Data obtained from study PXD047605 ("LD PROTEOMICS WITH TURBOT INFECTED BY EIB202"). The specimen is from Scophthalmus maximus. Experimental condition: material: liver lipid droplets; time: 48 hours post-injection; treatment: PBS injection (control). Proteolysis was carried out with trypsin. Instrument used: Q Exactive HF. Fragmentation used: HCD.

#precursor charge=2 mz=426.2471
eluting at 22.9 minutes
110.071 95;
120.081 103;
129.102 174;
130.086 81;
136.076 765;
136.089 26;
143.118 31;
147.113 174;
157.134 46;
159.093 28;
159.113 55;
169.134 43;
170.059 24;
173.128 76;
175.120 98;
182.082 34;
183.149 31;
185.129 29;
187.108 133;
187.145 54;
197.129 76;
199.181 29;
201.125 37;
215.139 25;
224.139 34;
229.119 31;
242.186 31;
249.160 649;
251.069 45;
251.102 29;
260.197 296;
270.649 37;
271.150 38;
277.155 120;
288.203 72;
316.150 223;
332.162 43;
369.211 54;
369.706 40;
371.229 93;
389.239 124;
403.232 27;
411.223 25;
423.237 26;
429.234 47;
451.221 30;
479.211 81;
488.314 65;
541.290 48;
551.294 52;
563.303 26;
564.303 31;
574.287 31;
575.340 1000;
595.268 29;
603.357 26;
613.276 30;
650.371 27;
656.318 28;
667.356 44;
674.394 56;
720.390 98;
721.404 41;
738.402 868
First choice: IYSVELK, very high
Molecular formula: C40H66N8O12
Theoretical neutral mass: 850.4800 Da
Share of listed intensity explained: 74%
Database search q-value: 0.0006
Precursor neutral mass: 850.480 Da
Residues whose order the peaks leave open: S3-V4
Ion assignments: {"147.11": "y1", "260.20": "y2", "389.24": "y3", "575.34": "y5", "738.40": "y6", "369.71": "y6^2", "277.16": "b2", "129.10": "y1-H2O", "130.09": "y1-NH3", "242.19": "y2-H2O", "371.23": "y3-H2O", "720.39": "y6-H2O", "574.29": "b5-H2O", "249.16": "a2", "159.11": "SV-CO internal", "187.11": "SV internal", "201.13": "VE-CO internal", "229.12": "VE internal", "251.10": "YS internal", "316.15": "SVE internal", "429.23": "SVEL internal", "479.21": "YSVE internal", "136.08": "imm. Y"}